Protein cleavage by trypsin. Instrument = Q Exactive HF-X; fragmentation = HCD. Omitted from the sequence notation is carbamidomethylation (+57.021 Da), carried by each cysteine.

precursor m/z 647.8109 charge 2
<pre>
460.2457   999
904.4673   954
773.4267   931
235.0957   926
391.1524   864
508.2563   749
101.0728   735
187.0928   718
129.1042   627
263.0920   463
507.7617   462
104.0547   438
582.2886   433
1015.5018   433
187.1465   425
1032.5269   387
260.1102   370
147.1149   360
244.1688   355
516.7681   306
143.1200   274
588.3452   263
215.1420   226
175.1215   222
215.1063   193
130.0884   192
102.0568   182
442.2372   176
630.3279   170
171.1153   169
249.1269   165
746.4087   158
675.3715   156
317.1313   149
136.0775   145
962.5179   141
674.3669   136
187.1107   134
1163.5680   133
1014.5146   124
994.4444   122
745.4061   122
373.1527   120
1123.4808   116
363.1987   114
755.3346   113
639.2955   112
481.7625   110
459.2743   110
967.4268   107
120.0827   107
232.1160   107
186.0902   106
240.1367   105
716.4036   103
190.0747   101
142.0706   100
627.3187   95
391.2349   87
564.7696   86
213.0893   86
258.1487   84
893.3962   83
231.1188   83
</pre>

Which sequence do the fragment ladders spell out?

The precursor at m/z 647.8109, charge 2+, has a neutral mass of 1293.607 Da.

The y-ion series, read from the C-terminus, with a start of 19.018 (water plus a proton):
y1 147.1149: +128.0971 = K
y 460.2457: +313.1308 = a stretch that the mass alone does not identify
y 588.3452: +128.0995 = K
y 716.4036: +128.0584 = Q
y 773.4267: +57.0231 = G
y 904.4673: +131.0406 = M
y 1032.5269: +128.0596 = Q
y 1163.5680: +131.0411 = M
Remainder from the last y ion to MH+: 131.05 = M

b series from the N-terminal end, starting value H+ (1.007):
b2 263.0920: +262.0847 = a gap (could be D + F, or M + M, in either order)
b3 391.1524: +128.0604 = Q

These steps get as far as MMQMGQK(313.1308 Da)K, leaving the gaps open.

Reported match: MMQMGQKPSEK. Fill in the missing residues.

Gap 313.1308 -> PSE (313.127)
Peptide mass: 1293.588 Da (calculated).

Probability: 0.99
Explained peaks: 147.1149 [y1], 460.2457 [y4], 588.3452 [y5], 716.4036 [y6], 773.4267 [y7], 904.4673 [y8], 1032.5269 [y9], 516.7681 [y9 2+], 1163.5680 [y10], 582.2886 [y10 2+], 263.0920 [b2], 391.1524 [b3], 129.1042 [y1-H2O], 130.0884 [y1-NH3], 258.1487 [y2-H2O], 442.2372 [y4-H2O], 1014.5146 [y9-H2O], 1015.5018 [y9-NH3], 507.7617 [y9-H2O 2+], 508.2563 [y9-NH3 2+], 235.0957 [a2], 639.2955 [prec-NH3 2+], 186.0902 [int. GQ], 232.1160 [int. MQ-CO], 260.1102 [int. MQ], 317.1313 [int. QMG], 101.0728 [immonium Q], 102.0568 [immonium E], 104.0547 [immonium M]